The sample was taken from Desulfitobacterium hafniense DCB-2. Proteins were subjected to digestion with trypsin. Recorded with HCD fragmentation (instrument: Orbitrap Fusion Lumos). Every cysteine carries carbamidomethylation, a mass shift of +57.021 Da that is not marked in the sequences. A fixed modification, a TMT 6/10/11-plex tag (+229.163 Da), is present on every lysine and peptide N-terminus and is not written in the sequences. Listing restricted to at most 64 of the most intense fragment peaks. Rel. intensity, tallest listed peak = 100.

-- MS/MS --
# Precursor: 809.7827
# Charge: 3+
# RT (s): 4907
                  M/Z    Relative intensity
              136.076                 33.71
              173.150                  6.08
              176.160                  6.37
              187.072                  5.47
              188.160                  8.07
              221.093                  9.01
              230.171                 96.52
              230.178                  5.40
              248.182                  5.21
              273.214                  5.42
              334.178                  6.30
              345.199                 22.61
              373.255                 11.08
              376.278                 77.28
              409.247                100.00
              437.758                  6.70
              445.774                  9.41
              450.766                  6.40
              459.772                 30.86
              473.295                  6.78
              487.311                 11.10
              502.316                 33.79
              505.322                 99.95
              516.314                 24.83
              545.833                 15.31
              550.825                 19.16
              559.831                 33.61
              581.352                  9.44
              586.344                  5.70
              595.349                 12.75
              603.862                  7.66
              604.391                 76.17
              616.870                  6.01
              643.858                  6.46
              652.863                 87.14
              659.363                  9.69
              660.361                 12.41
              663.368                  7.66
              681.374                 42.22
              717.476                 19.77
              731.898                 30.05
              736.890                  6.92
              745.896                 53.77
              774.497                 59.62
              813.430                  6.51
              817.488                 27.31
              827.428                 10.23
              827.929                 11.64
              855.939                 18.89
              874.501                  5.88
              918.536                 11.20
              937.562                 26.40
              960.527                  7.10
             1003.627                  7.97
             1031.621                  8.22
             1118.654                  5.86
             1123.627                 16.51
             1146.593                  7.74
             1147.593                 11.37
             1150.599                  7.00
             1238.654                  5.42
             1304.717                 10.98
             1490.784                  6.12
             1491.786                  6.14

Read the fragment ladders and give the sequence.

Given a precursor m/z of 809.7827 and a charge of 3+, the neutral mass equals 2426.326 Da.

y series, reading in from the C-terminus, initial value water plus a proton (19.018):
y1 376.278: +357.260 = K(+229.16)
y2 505.322: +129.044 = E
y3 604.391: +99.069 = V
y4 717.476: +113.085 = L/I
y5 774.497: +57.021 = G
y6 937.562: +163.065 = Y
y(n) 1123.627: +186.065 = a gap that could be W, or A + D, or E + G
y(n) 1238.654: +115.027 = D
Gap between the last y ion and the whole peptide (MH+): 1188.68 = a gap of unknown composition

For the b series, read from the N-terminus and start from a proton (1.007):
b1 345.199: +344.192 = D with the terminal +229.16
b3 817.488: +472.289 = a gap that could be D + K(+229.16)
b4 918.536: +101.048 = T
b5 1031.621: +113.085 = L/I
b6 1118.654: +87.033 = S
b(n) 1304.717: +186.063 = a gap that could be W, or A + D, or E + G
b(n) 1490.784: +186.067 = a gap that could be W, or A + D, or E + G

Across the two ladders, b 1118.654 to the complement of y 1238.654: 71.03 = A

So far the sequence reads D{472.289}TLSAD{186.067}YGLVEK, with masses in place of the unread parts. Each L may be isoleucine.

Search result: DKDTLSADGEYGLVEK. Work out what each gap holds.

472.289: K[TMT6plex]D, 472.285 by calculation
186.067: GE, 186.064 by calculation
The peptide's calculated mass is 2426.315 Da.

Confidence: 99%
Annotated peaks: 136.076 imm Y, 187.072 internal-AD, 221.093 internal-YG, 230.171 tag ion, 334.178 internal-YGL, 345.199 b1, 376.278 y1, 409.247 b3^2, 450.766 b4-18^2, 459.772 b4^2, 473.295 internal-KD, 487.311 y2-18, 505.322 y2, 516.314 b5^2, 550.825 b6-18^2, 559.831 b6^2, 586.344 b7-18^2, 595.349 b7^2, 604.391 y3, 643.858 b8-18^2, 652.863 b8^2, 681.374 b9^2, 717.476 y4, 736.890 b10-18^2, 745.896 b10^2, 774.497 y5, 817.488 b3, 827.428 b11^2, 827.929 b11^2 isotope, 855.939 b12^2, 918.536 b4, 937.562 y6, 1003.627 a5, 1031.621 b5, 1118.654 b6, 1123.627 y8, 1238.654 y9, 1304.717 b8, 1490.784 b10, 1491.786 y12-18